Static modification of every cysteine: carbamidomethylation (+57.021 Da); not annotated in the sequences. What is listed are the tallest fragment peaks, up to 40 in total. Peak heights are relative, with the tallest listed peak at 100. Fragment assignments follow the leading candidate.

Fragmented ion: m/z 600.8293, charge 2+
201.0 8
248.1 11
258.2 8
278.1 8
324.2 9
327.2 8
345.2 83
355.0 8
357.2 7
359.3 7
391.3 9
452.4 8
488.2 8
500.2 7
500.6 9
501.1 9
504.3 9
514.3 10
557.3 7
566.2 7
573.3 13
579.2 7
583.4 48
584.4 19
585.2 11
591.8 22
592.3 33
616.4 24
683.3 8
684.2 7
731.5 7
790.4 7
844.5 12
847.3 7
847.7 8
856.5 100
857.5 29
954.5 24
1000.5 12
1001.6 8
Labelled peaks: y2 +TK (248.1), y3 +P (345.2), y5 +RD (616.4), y6 +D (731.5), y7 +I (844.5), y9 +GV (1000.5), y9(2+) (501.1), b2 +TV (201.0), b3 +G (258.2), b4 +V (357.2), b8 (856.5), y3-18 (327.2), b5-18 (452.4), a6 (557.3), precursor-18(2+) (592.3), b8 M+1 (857.5), y9 M+1 (1001.6)
Peptide: TVGVIDRDPTK
Match probability: 0.99
Modifications: none
Precursor mass error: -5.8 ppm
Order taken from the database: T1-V2, R7-D8, T10-K11

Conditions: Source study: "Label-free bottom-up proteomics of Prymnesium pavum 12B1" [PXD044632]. Source organism: Prymnesium parvum. Sample details: strain: 12B1; material: lyophilized cell pellet; extract: tryptic peptides (urea/SDS lysate). Proteins were cut into peptides with trypsin. Run on Orbitrap Fusion, fragmented with CID. MS2 resolution: low (0.5 m/z tolerance).